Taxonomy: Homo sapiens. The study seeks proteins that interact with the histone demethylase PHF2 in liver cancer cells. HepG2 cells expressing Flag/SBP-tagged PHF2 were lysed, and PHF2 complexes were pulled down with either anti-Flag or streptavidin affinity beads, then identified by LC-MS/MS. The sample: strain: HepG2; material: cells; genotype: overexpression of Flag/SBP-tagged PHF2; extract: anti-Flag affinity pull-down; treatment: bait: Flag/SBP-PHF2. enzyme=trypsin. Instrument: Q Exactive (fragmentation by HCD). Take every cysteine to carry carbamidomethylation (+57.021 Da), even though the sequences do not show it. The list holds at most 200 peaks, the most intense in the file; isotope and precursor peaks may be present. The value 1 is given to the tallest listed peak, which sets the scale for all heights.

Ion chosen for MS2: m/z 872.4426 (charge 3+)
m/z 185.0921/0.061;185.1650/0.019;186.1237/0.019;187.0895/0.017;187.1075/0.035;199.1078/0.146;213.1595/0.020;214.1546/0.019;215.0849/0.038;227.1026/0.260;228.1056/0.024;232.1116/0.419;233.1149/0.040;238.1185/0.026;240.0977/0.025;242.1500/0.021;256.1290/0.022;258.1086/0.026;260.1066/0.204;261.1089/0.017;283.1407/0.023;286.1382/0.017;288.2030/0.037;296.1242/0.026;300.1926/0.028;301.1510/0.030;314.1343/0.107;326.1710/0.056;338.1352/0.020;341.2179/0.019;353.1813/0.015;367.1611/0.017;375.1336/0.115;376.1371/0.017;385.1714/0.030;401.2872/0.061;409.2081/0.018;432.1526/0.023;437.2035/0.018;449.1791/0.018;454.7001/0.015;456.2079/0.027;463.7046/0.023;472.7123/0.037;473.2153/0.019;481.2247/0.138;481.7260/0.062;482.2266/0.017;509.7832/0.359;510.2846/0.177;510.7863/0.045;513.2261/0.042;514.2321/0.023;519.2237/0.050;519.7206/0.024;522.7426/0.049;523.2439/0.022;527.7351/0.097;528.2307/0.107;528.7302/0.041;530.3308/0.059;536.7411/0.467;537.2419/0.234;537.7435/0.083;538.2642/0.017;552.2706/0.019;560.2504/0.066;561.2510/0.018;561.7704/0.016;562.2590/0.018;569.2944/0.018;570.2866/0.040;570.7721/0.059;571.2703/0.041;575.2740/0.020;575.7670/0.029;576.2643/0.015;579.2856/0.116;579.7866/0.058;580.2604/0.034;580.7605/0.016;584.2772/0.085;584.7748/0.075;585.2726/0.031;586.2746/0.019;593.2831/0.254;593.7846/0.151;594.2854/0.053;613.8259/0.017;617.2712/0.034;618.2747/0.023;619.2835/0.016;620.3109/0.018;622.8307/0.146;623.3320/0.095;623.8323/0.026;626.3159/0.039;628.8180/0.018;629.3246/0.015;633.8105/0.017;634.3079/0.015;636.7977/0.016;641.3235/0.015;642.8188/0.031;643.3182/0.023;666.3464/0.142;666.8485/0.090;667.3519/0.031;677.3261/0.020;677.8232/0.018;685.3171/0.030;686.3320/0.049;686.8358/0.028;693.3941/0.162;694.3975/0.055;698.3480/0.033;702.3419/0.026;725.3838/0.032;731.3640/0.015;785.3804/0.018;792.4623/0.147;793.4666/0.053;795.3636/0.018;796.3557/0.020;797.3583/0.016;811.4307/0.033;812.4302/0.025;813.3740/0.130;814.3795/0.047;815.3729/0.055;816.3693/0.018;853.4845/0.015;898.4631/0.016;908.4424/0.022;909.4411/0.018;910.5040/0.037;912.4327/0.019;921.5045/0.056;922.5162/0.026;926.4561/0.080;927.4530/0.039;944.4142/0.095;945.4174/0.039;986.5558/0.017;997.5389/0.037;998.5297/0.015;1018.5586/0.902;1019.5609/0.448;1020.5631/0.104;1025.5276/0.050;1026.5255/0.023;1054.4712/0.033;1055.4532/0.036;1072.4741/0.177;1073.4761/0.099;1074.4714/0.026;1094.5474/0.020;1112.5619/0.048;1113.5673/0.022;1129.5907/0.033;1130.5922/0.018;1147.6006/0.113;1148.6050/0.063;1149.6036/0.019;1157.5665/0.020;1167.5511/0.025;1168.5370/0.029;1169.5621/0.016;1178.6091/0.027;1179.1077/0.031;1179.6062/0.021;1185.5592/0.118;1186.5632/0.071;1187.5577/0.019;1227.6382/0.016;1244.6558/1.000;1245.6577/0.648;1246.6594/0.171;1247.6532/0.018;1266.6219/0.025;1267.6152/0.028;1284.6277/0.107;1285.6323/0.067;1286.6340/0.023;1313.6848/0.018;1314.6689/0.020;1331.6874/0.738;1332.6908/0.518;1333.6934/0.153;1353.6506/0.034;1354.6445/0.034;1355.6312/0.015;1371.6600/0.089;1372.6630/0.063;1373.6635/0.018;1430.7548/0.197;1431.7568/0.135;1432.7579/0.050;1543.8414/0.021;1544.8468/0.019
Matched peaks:
int. SP: 185.0921
int. LV-CO: 185.1650
int. GK: 186.1237
int. VS: 187.1075
int. PT: 199.1078
int. LV: 213.1595
int. QL-CO: 214.1546
int. PE: 227.1026
int. PE M+1: 228.1056
a2+: 232.1116
a2+ M+1: 233.1149
int. GPT-H2O: 238.1185
int. EQ-H2O: 240.0977
int. QL: 242.1500
int. GPT: 256.1290
int. EQ: 258.1086
b2+: 260.1066
b2+ M+1: 261.1089
y2+: 288.2030
int. SPE-H2O: 296.1242
int. LVS: 300.1926
int. DGK: 301.1510
int. SPE: 314.1343
int. PEV: 326.1710
int. QLV: 341.2179
b3+: 375.1336
b3+ M+1: 376.1371
int. GPTE: 385.1714
y3+: 401.2872
b4+: 432.1526
int. PTEQ: 456.2079
b9-H2O++: 463.7046
b9++: 472.7123
b9++ M+1: 473.2153
y8++: 509.7832
y8++ M+1: 510.2846
y8++ M+2: 510.7863
b10-H2O++: 527.7351
b10-NH3++: 528.2307
b10-NH3++ M+1: 528.7302
y4+: 530.3308
b10++: 536.7411
b10++ M+1: 537.2419
b10++ M+2: 537.7435
int. PEPEV: 552.2706
b5+: 560.2504
b5+ M+1: 561.2510
int. PTEQL: 569.2944
b11-H2O++: 584.2772
b11-H2O++ M+1: 584.7748
b11-H2O++ M+2: 585.2726
b11++: 593.2831
b11++ M+1: 593.7846
b11++ M+2: 594.2854
y10-H2O++: 613.8259
b6+: 617.2712
int. PEVYE: 618.2747
int. PEVYE M+1: 619.2835
y10++: 622.8307
y10++ M+1: 623.3320
y10++ M+2: 623.8323
b12-H2O++: 633.8105
b12-H2O++ M+1: 634.3079
b12++: 642.8188
b12++ M+1: 643.3182
y11++: 666.3464
y11++ M+1: 666.8485
y11++ M+2: 667.3519
b13-H2O++: 677.3261
b13-H2O++ M+1: 677.8232
b13++: 686.3320
b13++ M+1: 686.8358
y5+: 693.3941
y5+ M+1: 694.3975
int. PEVYEI: 731.3640
y6+: 792.4623
y6+ M+1: 793.4666
b8+: 815.3729
b8+ M+1: 816.3693
b17++: 912.4327
y7+: 921.5045
b9+: 944.4142
b9+ M+1: 945.4174
y8+: 1018.5586
y8+ M+1: 1019.5609
y8+ M+2: 1020.5631
b10-H2O+: 1054.4712
b10-NH3+: 1055.4532
b10+: 1072.4741
b10+ M+1: 1073.4761
b10+ M+2: 1074.4714
y9-H2O+: 1129.5907
y9-H2O+ M+1: 1130.5922
y9+: 1147.6006
y9+ M+1: 1148.6050
y9+ M+2: 1149.6036
a11+: 1157.5665
b11-H2O+: 1167.5511
b11-NH3+: 1168.5370
y21++: 1178.6091
y21++ M+1: 1179.1077
y21++ M+2: 1179.6062
b11+: 1185.5592
b11+ M+1: 1186.5632
b11+ M+2: 1187.5577
y10-NH3+: 1227.6382
y10+: 1244.6558
y10+ M+1: 1245.6577
y10+ M+2: 1246.6594
y10+ M+3: 1247.6532
b12-H2O+: 1266.6219
b12-H2O+ M+1: 1267.6152
b12+: 1284.6277
b12+ M+1: 1285.6323
b12+ M+2: 1286.6340
y11-H2O+: 1313.6848
y11-NH3+: 1314.6689
y11+: 1331.6874
y11+ M+1: 1332.6908
y11+ M+2: 1333.6934
b13-H2O+: 1353.6506
b13-H2O+ M+1: 1354.6445
b13+: 1371.6600
b13+ M+1: 1372.6630
b13+ M+2: 1373.6635
y12+: 1430.7548
y12+ M+1: 1431.7568
y12+ M+2: 1432.7579
y13+: 1543.8414
y13+ M+1: 1544.8468
Call: CVDGKGPTEQLVSPEPEVYEILR
Match confidence: high, 99%
Runners-up: -
Mods: only the fixed ones
Chemical formula: C114H183N29O39S
Monoisotopic mass: 2614.2949 Da
Precursor error: +4.2 ppm